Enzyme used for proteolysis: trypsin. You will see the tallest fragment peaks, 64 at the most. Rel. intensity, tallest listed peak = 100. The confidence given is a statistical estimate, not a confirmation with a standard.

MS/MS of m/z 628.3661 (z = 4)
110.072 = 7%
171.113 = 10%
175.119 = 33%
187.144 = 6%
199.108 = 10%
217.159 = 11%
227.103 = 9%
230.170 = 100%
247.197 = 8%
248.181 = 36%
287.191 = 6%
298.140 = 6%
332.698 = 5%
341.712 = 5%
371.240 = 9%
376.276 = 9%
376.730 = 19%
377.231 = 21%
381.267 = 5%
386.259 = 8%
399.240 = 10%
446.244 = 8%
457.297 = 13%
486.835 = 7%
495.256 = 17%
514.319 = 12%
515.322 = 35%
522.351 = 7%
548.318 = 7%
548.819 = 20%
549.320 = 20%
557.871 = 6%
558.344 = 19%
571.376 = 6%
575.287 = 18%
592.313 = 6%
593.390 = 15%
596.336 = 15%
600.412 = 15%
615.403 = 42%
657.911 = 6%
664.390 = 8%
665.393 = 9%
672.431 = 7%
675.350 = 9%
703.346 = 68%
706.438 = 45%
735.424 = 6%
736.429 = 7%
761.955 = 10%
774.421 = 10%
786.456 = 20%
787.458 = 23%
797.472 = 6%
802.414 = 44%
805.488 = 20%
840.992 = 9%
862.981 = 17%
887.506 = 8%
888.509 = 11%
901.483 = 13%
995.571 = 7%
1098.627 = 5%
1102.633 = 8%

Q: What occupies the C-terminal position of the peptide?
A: The residue is lysine (K).

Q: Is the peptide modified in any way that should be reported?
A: Yes. To be listed: a TMT 6/10/11-plex tag on the N-terminus, a TMT 6/10/11-plex tag on K14 and a TMT 6/10/11-plex tag on K18.

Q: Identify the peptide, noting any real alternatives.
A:
- [TMT6plex]-SEEQVVPTPEAAAK[TMT6plex]PAAK[TMT6plex]: 0.99

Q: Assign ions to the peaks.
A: {"230.170": "tag ion", "703.346": "b_4", "706.438": "y_10^2", "802.414": "b_5", "615.403": "y_4", "805.488": "y_12^2", "549.320": "y_17^4", "575.287": "b_3", "593.390": "y_8^2", "901.483": "b_6", "774.421": "a_5", "675.350": "a_4", "376.276": "y_1", "446.244": "b_2", "486.835": "y_5^2", "522.351": "y_6^2", "797.472": "int. PEAAAK[TMT6plex]", "557.871": "y_7^2", "657.911": "y_9^2", "571.376": "int. AAAK[TMT6plex]", "298.140": "int. PEA"}
Likely co-fragmented peptide: [TMT6plex]-GVATIDTIEAPGRPVR, charge 3, m/z 627.70; its peaks: y_1 175.119, y_3 371.240, b_2 386.259, b_3 457.297, b_4 558.344, b_6 786.456, b_7 887.506